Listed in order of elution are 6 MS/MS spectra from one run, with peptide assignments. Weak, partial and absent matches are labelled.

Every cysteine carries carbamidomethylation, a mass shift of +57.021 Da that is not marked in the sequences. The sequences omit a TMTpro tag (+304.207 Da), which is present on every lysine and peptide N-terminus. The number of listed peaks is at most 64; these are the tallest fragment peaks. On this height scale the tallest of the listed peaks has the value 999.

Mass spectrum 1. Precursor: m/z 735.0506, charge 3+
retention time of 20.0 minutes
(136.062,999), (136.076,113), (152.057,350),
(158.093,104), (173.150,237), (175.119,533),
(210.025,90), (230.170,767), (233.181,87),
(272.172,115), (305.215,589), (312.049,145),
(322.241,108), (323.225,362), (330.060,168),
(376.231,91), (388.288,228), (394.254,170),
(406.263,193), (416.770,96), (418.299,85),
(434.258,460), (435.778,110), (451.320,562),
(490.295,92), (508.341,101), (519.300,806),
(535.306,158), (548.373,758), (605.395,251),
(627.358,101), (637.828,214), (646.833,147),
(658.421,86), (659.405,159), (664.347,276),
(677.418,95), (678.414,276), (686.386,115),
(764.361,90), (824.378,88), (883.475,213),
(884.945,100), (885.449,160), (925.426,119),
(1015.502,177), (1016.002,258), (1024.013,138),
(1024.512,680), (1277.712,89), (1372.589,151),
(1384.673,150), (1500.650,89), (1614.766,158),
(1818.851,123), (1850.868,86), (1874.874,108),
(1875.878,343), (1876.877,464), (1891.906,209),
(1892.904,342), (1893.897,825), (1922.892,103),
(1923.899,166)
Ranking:
* ETECTSTQERQPK with an M+1 precursor | 99%
Modifications: only the fixed ones
Cleavages seen: 8 of 12
Protein match: Neutrophilic granule protein (Ngp, O08692)
Residues: 73-85
Species: Mus musculus
Order not shown by the fragments: S6-E9, R10-Q11
Annotation:
- 305.215: intact tag
- 406.263: a1
- 416.770: y4 2+
- 434.258: b1
- 451.320: y1
- 535.306: b2
- 548.373: y2
- 658.421: y3-H2O
- 659.405: y3-NH3
- 664.347: b3
- 824.378: b4
- 884.945: y12 2+
- 885.449: y12 2+ isotope
- 925.426: b5
- 1277.712: y8

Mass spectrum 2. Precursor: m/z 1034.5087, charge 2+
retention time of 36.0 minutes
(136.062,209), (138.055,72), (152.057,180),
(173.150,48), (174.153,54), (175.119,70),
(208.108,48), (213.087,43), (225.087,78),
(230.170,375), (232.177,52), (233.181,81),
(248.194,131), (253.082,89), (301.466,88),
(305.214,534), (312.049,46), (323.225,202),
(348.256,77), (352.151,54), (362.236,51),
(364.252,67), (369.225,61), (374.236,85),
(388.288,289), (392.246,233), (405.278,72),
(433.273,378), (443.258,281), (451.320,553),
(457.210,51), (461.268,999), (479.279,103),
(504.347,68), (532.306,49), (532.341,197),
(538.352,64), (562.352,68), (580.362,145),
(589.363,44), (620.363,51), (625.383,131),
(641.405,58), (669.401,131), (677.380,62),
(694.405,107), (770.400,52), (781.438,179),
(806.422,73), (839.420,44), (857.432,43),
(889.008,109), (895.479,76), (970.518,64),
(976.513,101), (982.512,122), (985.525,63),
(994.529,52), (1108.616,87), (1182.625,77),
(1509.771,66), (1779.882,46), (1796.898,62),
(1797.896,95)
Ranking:
* SSPT[Phospho]Q[Deamidated]SLSNSNEK | 80%
* SSPT[Phospho]QSLSNSNEK with an M+1 precursor | 5%
The extra dalton could be deamidation or an isotope peak.
Protein match: Proliferation marker protein Ki-67 (Mki67, E9PVX6)
Residues: 212-224
Species: Mus musculus
Annotation, taking the likeliest candidate:
- 305.214: intact tag
- 364.252: a1
- 392.246: b1
- 451.320: y1
- 461.268: b2-H2O
- 479.279: b2
- 562.352: y2-H2O
- 580.362: y2
- 677.380: y3-NH3
- 694.405: y3
- 781.438: y4
- 895.479: y5
- 982.512: y6
- 985.525: precursor-H3PO4 2+
- 1182.625: y8

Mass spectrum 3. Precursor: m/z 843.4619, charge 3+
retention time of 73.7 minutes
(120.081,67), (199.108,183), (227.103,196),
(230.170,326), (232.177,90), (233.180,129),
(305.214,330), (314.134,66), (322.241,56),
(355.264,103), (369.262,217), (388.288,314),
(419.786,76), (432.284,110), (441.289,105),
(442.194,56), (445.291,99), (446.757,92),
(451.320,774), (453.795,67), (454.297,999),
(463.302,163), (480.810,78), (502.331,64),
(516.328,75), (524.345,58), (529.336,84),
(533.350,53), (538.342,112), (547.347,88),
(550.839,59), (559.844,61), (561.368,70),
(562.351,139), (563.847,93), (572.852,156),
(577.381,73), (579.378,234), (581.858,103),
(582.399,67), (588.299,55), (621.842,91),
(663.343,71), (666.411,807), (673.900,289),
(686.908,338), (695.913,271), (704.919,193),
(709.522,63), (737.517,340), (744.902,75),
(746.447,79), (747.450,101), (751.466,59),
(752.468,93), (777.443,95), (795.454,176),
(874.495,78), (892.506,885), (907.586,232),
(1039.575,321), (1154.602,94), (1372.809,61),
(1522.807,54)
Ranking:
* KVEQEGY[Phospho]LQEPSK with an M+1 precursor | 70%
* KVEQEGYLQEPS[Phospho]K with an M+1 precursor | 25%
The fragments leave the site open.
Annotation, taking the likeliest candidate:
- 305.214: intact tag
- 314.134: internal EPS
- 369.262: b1 2+
- 442.194: internal QEPS
- 446.757: y5 2+
- 451.320: y1
- 547.347: b4 2+
- 709.522: a1
- 737.517: b1
- 874.495: y5-H2O
- 892.506: y5

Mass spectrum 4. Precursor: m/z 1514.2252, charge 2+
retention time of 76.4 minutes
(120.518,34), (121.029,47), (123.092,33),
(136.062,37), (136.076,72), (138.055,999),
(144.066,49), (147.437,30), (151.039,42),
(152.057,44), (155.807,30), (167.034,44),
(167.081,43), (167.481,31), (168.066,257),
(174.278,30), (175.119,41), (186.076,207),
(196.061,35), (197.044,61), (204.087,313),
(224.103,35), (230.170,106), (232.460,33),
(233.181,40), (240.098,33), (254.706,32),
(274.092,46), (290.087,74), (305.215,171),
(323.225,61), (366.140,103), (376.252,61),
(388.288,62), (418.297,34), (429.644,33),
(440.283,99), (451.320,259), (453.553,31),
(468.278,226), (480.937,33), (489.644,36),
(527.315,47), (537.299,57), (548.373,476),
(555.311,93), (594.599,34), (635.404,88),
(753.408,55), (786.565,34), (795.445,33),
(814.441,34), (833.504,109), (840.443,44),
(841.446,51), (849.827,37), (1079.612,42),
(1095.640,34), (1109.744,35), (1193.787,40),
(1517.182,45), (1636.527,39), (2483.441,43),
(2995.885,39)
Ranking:
* YSPTSPTYSPTS[Phospho]PVYT[Phospho]PTSPK with an M+1 precursor | 30%
* YSPTSPTYS[Phospho]PTSPVYT[Phospho]PTSPK with an M+1 precursor | 30%
* YSPTSPT[Phospho]YSPTSPVYT[Phospho]PTSPK with an M+1 precursor | 10%
* YSPTSPTY[Phospho]SPTSPVYT[Phospho]PTSPK with an M+1 precursor | 5%
The fragments leave the site open.
Annotation, taking the likeliest candidate:
- 136.076: immonium Y
- 305.215: intact tag
- 440.283: a1
- 451.320: y1
- 468.278: b1
- 527.315: a2
- 537.299: b2-H2O
- 548.373: y2
- 555.311: b2
- 635.404: y3
- 753.408: b4
- 833.504: y5
- 840.443: b5
- 841.446: b5 isotope
- 1079.612: y7-H3PO4

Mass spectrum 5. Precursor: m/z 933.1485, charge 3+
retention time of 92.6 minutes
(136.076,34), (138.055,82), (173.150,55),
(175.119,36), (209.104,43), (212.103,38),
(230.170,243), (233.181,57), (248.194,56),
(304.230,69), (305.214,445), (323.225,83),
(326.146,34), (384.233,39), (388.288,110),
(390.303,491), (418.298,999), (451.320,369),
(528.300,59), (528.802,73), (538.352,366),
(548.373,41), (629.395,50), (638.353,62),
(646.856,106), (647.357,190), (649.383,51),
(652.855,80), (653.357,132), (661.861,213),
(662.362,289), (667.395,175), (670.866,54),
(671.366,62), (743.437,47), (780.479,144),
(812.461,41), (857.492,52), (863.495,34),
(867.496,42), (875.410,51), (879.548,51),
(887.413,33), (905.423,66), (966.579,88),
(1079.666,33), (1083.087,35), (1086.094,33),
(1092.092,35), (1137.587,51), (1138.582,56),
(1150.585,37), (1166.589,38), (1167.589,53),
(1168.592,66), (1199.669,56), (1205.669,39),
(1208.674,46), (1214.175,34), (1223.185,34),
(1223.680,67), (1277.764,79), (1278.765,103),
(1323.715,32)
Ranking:
* LPNNS[Phospho]SRPST[Phospho]PTISVLESK with an M+2 precursor | 35%
* LPNNSS[Phospho]RPST[Phospho]PTISVLESK with an M+2 precursor | 25%
* LPNNS[Phospho]SRPS[Phospho]TPTISVLESK with an M+2 precursor | 10%
* LPNNS[Phospho]SRPSTPT[Phospho]ISVLESK with an M+2 precursor | 10%
The fragments leave the site open.
Annotation, taking the likeliest candidate:
- 212.103: internal PN
- 305.214: intact tag
- 326.146: internal PNN
- 390.303: a1
- 418.298: b1
- 451.320: y1
- 528.300: b7-H3PO4 2+
- 528.802: b7-H3PO4 2+ isotope
- 538.352: y2
- 629.395: b3
- 649.383: y3-H2O
- 667.395: y3
- 743.437: b4
- 780.479: y4
- 812.461: b5-H3PO4
- 879.548: y5
- 966.579: y6
- 1079.666: y7
- 1277.764: y9
- 1278.765: y9 isotope

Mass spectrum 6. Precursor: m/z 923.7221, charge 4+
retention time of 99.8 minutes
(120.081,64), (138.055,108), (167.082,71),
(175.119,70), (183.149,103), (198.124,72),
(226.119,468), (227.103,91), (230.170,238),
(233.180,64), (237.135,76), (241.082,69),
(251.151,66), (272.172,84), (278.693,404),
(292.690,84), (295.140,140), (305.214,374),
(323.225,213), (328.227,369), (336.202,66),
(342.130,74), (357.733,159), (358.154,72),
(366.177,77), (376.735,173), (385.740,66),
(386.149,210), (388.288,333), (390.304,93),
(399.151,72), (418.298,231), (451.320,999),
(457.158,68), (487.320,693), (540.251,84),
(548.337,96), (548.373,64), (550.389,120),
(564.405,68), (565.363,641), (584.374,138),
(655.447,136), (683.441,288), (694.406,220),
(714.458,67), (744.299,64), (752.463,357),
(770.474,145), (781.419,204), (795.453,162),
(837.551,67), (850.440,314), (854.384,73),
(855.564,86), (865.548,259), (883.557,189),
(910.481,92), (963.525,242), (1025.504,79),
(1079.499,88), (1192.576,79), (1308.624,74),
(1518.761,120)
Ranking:
* IS[Phospho]PVSLPQCATGEVVHIPIGPEDDTENK with an M+1 precursor | 98%
Modifications: phosphorylation on S2
Cleavages seen: 10 of 27
Protein match: Proliferation marker protein Ki-67 (Mki67, E9PVX6)
Residues: 1733-1760
Species: Mus musculus
Order not shown by the fragments: S2-V4, S5-I17, P18-I19, G20-E22
Annotation:
- 198.124: internal PQ-CO
- 226.119: internal PQ
- 227.103: internal PE
- 237.135: internal VH
- 251.151: internal HI
- 305.214: intact tag
- 336.202: internal VVH
- 342.130: internal PED
- 386.149: internal PQC
- 390.304: a1
- 399.151: internal GPED
- 418.298: b1
- 451.320: y1
- 457.158: internal PEDD
- 487.320: b2-H3PO4
- 548.337: y2-NH3
- 565.363: y2
- 584.374: b3-H3PO4
- 683.441: b4-H3PO4
- 694.406: y3
- 770.474: b5-H3PO4
- 781.419: b4
- 795.453: y4
- 850.440: b5-H2O
- 883.557: b6-H3PO4
- 910.481: y5
- 963.525: b6-H2O
- 1025.504: y6
- 1308.624: y9
- 1518.761: y11

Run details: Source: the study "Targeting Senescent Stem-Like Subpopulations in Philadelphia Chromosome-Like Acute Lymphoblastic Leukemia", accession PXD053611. Taxon: Mus musculus. Recorded for this sample: run type: fraction series; material: leukemia cells from xenograft; health: CRLF2-rearranged Ph-like B-cell acute lymphoblastic leukemia; treatment: ruxolitinib in vivo; extract: TiO2 phosphopeptide enrichment; mixed channels: ruxolitinib 0, 3, 7, 28, 56 days in two xenograft models; fraction: 16. The sample was digested using trypsin. Spectra were acquired by HCD fragmentation; the instrument was Q Exactive HF.